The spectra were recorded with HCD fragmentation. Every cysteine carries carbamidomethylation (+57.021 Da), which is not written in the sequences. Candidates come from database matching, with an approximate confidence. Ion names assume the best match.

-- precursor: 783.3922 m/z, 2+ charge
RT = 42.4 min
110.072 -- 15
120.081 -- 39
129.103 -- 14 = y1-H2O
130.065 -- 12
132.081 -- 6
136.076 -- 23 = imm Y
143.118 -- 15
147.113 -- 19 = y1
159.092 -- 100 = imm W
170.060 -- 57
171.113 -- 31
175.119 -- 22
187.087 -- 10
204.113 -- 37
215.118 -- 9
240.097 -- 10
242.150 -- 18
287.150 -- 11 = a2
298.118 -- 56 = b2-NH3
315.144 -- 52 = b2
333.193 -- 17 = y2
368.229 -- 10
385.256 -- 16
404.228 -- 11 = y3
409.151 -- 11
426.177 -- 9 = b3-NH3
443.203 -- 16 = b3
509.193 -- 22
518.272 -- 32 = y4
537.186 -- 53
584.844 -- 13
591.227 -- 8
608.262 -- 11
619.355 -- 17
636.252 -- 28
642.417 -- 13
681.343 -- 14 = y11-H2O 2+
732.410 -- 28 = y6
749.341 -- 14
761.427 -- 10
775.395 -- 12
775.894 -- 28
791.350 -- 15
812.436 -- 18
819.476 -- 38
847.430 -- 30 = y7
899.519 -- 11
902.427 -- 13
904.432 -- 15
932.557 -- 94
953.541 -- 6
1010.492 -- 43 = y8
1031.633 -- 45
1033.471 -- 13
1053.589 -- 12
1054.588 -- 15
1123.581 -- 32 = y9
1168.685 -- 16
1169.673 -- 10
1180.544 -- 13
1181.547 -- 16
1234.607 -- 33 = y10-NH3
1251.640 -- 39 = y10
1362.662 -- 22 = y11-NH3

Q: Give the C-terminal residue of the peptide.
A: Lysine [K].

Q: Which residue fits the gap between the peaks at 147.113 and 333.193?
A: The peaks are 186.080 apart, matching tryptophan (W) with residue mass 186.079.

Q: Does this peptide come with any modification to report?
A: None to report.

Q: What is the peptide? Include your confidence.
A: WQQLYDTLNAWK (99%)

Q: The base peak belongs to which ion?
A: Identity of m/z 159.092: imm W - the immonium ion of tryptophan.

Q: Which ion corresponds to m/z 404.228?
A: The ion at m/z 404.228 is y3, corresponding to the last 3 residues (AWK), charge 1+.

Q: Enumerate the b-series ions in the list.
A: b2 and b3.

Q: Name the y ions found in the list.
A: y1, y2, y3, y4, y6, y7, y8, y9 and y10.